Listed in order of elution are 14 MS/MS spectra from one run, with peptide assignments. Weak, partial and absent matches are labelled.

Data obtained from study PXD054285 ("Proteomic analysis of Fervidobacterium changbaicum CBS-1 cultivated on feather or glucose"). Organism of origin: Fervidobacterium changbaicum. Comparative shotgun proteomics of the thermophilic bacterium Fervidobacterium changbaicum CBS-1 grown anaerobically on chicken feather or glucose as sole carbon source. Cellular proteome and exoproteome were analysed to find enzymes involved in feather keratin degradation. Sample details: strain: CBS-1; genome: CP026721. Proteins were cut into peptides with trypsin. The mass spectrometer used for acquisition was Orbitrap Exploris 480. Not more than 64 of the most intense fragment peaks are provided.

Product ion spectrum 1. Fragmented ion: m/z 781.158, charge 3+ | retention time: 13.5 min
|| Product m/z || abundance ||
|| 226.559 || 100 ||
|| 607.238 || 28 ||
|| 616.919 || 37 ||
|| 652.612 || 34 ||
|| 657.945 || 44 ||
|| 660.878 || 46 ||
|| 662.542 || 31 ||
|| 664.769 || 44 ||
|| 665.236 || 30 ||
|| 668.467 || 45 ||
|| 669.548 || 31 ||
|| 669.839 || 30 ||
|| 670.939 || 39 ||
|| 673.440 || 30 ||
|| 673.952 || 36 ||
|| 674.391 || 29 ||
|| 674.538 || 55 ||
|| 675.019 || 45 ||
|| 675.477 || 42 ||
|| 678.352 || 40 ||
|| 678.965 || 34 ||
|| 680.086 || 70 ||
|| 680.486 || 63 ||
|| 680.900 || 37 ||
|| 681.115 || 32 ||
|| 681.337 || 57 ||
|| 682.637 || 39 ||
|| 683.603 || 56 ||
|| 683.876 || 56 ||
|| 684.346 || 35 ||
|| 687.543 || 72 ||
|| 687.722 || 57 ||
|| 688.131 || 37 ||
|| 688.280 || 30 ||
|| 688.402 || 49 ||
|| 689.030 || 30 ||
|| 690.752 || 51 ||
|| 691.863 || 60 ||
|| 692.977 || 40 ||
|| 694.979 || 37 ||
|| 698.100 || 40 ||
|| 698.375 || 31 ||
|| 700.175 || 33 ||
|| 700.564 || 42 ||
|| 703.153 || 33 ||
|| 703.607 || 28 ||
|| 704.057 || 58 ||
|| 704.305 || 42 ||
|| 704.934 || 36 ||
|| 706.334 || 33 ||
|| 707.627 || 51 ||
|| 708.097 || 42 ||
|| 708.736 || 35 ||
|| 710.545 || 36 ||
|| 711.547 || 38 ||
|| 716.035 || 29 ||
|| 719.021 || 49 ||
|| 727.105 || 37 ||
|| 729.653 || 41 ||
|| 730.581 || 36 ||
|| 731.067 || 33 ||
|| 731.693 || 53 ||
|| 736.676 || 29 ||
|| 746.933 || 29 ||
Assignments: no assignments
Proposed peptides: unidentified
Observed mass: 2340.452 Da

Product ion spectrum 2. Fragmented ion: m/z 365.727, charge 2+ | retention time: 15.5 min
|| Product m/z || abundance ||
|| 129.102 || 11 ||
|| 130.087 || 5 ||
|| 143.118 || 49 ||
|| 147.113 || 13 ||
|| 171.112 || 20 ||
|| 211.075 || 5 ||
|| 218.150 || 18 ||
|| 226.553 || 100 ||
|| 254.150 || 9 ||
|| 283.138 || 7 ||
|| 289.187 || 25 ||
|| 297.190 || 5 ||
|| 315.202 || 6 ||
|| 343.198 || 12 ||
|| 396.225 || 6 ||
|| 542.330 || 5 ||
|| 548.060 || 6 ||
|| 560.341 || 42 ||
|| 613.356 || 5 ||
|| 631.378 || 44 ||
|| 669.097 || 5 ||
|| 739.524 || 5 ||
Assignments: no assignments
Proposed peptides: unknown
Observed mass: 729.439 Da

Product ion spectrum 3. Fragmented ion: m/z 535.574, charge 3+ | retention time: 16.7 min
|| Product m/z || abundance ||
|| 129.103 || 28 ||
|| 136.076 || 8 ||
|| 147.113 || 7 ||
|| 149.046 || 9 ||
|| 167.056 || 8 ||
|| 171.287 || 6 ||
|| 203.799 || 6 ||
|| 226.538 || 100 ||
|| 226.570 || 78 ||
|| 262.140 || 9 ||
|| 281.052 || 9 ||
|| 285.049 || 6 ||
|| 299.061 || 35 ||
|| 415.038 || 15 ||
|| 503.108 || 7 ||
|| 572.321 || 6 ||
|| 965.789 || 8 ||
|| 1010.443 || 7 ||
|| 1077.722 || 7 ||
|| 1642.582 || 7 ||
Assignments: {"y1": 147.11, "y2": 262.14, "y9": 1010.44, "y1-H2O": 129.10, "Imm-Y": 136.08}
Proposed peptides:
1) KTDSYGEDGKFDDK - 60%
Observed mass: 1603.700 Da

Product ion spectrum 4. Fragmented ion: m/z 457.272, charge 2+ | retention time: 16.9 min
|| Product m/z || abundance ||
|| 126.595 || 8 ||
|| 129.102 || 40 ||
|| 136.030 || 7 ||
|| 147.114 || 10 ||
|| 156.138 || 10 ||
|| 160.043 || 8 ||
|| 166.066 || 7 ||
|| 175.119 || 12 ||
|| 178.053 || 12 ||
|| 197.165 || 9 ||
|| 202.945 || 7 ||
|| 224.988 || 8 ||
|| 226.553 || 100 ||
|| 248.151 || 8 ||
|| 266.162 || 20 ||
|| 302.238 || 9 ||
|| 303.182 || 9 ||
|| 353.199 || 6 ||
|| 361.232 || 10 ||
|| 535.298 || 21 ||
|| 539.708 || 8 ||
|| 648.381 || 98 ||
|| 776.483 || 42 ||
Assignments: {"y1": 175.12, "y5": 535.30, "y6": 648.38, "y7": 776.48, "b2": 266.16, "b2-H2O": 248.15, "b3-H2O": 361.23}
Proposed peptides:
1) HKLAFAAR - 90%
Observed mass: 912.529 Da

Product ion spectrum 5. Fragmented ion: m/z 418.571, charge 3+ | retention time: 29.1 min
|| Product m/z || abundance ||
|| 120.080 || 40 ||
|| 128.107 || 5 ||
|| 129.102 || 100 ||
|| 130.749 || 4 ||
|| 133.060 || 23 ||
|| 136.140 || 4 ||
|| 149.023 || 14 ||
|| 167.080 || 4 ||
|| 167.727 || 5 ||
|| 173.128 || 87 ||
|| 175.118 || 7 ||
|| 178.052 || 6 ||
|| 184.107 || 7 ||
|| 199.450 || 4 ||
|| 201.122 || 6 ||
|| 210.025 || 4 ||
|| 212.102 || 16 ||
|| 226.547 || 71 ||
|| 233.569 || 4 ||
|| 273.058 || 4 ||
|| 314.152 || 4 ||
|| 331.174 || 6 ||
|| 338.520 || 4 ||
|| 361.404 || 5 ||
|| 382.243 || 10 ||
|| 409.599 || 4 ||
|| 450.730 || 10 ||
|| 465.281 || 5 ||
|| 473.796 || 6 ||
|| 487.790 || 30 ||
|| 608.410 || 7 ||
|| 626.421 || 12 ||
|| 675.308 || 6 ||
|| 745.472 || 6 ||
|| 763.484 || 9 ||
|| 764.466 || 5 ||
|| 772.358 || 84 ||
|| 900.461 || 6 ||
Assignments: no assignments
Proposed peptides: no confident match
Observed mass: 1252.691 Da

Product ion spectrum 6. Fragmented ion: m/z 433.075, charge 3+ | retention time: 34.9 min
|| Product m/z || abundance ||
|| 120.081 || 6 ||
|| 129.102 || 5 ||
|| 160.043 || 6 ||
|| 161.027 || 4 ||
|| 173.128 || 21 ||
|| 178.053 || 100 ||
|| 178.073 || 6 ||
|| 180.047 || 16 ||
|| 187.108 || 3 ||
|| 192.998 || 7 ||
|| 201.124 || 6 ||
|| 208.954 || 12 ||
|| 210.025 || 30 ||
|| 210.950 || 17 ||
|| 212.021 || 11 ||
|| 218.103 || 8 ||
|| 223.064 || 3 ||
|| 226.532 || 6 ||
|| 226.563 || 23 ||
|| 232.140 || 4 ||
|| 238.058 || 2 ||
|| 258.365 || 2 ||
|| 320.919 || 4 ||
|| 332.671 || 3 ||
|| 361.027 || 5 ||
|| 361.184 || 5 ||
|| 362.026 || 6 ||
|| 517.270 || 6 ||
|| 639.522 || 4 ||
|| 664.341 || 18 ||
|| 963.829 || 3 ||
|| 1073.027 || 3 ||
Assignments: no assignments
Proposed peptides: no reliable match
Observed mass: 1296.203 Da

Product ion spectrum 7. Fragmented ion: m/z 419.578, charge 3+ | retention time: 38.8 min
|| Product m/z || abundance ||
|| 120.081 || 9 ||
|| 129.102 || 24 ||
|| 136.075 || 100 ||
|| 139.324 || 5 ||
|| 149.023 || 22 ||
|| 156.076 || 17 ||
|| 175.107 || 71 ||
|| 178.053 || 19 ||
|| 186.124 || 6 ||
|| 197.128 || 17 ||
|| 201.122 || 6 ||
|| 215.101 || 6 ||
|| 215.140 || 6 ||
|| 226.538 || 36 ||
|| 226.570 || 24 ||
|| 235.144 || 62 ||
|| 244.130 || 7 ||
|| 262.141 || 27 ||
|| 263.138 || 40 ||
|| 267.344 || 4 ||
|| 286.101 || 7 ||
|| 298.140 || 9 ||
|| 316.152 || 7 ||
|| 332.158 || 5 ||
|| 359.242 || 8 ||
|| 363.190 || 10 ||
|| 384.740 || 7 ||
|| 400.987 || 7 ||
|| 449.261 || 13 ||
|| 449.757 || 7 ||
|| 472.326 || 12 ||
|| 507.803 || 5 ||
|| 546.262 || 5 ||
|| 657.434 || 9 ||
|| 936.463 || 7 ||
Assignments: {"y3": 359.24, "y4": 472.33, "y6": 657.43, "y9(2+)": 507.80, "y7-H2O(2+)": 384.74, "y8-H2O(2+)": 449.26, "y8-NH3(2+)": 449.76, "a2": 215.14}
Proposed peptides:
1) EIVEEGKIAIR - 70%
Observed mass: 1255.712 Da

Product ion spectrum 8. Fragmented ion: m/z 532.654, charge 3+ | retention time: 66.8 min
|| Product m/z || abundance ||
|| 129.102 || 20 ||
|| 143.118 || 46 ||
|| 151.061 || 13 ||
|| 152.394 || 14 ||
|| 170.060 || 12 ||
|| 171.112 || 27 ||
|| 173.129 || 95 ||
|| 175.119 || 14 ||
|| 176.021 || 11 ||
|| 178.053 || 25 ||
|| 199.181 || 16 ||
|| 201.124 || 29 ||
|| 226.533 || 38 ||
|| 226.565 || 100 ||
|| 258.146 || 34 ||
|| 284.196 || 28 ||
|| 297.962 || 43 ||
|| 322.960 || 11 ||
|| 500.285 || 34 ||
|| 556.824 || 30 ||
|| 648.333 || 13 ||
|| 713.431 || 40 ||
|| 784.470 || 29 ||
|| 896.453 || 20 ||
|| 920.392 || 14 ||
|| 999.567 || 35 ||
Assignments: no assignments
Proposed peptides: unassigned
Observed mass: 1594.940 Da

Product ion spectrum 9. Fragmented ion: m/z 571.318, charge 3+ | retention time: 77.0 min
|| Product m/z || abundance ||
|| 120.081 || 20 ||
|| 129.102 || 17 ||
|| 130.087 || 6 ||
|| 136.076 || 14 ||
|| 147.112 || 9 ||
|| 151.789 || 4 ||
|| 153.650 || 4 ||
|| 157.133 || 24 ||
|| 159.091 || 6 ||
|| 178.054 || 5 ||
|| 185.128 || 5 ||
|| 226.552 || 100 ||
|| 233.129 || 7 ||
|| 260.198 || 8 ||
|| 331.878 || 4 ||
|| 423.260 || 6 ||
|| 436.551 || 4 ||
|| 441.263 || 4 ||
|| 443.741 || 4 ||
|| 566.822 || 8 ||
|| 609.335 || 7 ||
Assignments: {"y1": 147.11, "y2": 260.20, "y3": 423.26, "y4": 609.34, "b2": 185.13, "y1-H2O": 129.10, "y1-NH3": 130.09, "a2": 157.13, "Imm-Y": 136.08, "Imm-W": 159.09}
Proposed peptides:
1) AISKEYALNLWYLK - 90%
Taxon: Fervidobacterium changbaicum; Observed mass: 1710.932 Da

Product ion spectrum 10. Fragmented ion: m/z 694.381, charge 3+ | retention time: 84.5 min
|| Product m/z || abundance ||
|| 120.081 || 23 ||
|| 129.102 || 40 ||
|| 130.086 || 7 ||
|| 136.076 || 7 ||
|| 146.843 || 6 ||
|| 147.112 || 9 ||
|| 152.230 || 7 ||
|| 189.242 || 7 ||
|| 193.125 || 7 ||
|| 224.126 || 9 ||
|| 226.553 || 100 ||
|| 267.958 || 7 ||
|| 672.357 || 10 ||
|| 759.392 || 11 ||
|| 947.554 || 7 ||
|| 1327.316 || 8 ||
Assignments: {"y1": 147.11, "y6": 672.36, "y7": 759.39, "y1-H2O": 129.10, "y1-NH3": 130.09, "Imm-F": 120.08}
Proposed peptides:
1) KLGIDVIIDFAHSPDALEK - 60%
Observed mass: 2080.121 Da

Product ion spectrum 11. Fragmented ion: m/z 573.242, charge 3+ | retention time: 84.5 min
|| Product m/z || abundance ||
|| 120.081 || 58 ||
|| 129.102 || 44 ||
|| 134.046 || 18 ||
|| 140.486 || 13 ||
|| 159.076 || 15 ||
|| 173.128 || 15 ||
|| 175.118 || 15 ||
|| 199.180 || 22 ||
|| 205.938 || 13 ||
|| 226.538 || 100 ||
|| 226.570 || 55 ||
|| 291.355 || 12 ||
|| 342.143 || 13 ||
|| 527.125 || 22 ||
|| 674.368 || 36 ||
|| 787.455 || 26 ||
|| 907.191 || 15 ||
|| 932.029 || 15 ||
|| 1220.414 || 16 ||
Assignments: no assignments
Proposed peptides: none found
Observed mass: 1716.704 Da

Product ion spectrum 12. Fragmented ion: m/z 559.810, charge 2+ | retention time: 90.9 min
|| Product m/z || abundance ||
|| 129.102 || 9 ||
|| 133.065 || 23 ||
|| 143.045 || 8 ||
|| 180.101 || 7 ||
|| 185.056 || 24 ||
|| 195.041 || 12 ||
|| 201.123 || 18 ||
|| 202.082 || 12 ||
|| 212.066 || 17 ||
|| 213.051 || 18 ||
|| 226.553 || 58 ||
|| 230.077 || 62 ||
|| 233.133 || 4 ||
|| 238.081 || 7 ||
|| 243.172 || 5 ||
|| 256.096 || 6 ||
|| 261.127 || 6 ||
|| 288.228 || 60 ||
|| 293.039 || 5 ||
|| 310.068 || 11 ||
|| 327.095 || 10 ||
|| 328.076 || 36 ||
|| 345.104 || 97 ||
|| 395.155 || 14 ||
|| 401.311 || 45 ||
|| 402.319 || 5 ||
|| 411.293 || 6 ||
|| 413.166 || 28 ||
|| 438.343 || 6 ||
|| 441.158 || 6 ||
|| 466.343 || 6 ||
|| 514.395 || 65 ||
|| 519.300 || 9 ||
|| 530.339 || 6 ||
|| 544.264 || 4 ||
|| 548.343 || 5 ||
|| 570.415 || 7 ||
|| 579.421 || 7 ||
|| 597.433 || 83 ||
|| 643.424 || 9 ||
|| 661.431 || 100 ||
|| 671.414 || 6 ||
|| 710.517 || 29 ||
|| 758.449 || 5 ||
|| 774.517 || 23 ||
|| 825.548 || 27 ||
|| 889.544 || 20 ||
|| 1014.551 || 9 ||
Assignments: no assignments
Proposed peptides: no peptide assigned
Observed mass: 1117.605 Da

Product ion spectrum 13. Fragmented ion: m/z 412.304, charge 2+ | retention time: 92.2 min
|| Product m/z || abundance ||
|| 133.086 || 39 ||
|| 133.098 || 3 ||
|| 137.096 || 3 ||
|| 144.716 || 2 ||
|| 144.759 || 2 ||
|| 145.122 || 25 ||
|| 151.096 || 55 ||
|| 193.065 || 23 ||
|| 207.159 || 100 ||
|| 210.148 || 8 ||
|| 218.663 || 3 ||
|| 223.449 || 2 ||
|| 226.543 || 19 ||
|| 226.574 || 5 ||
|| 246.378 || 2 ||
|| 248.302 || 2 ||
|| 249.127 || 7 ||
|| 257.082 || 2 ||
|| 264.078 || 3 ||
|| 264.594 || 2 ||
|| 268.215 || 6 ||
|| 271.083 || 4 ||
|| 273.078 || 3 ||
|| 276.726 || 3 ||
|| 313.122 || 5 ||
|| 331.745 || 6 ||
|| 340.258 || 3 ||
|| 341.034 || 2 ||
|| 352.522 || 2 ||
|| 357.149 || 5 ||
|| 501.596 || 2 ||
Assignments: no assignments
Proposed peptides: unknown
Observed mass: 822.593 Da

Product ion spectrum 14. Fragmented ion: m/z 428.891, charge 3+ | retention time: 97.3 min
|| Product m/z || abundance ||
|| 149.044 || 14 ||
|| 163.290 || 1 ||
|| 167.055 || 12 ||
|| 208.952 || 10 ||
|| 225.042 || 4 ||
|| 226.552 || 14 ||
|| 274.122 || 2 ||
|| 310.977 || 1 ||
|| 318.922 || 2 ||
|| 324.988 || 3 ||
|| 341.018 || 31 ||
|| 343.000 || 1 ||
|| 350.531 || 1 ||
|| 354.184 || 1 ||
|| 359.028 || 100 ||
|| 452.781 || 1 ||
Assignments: no assignments
Proposed peptides: no reliable match
Observed mass: 1283.651 Da